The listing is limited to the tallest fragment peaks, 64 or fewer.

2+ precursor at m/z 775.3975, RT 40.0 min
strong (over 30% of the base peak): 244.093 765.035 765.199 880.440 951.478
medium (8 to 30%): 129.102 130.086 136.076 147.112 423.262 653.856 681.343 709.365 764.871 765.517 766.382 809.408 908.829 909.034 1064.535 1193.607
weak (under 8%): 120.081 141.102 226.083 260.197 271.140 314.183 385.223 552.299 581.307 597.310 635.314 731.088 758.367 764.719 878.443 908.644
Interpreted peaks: 129.10 = y1-H2O | 130.09 = y1-NH3 | 136.08 = imm. Y | 147.11 = y1 | 226.08 = b2-H2O | 244.09 = b2 | 260.20 = y2 | 271.14 = internal AAQ | 314.18 = internal K(+114.04)A | 423.26 = y3 | 552.30 = y4 | 581.31 = b4-H2O | 597.31 = y9++ | 653.86 = y10++ | 681.34 = y5 | 766.38 = precursor-H2O++ | 809.41 = y6 | 880.44 = y7 | 951.48 = y8 | 1193.61 = y9
Call: ENLK(+114.04)AAQEEYIK (99%)
Modifications: a diglycine remnant of ubiquitin on K4 | Elemental formula: C67H108N18O24 | Monoisotopic mass: 1548.7784 Da | Explained intensity: 60% | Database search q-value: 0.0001

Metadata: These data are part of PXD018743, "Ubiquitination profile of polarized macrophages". Sample from Mus musculus. Digestion of the proteins employed trypsin. The fragmentation method was HCD, and the measurements were made on Q Exactive.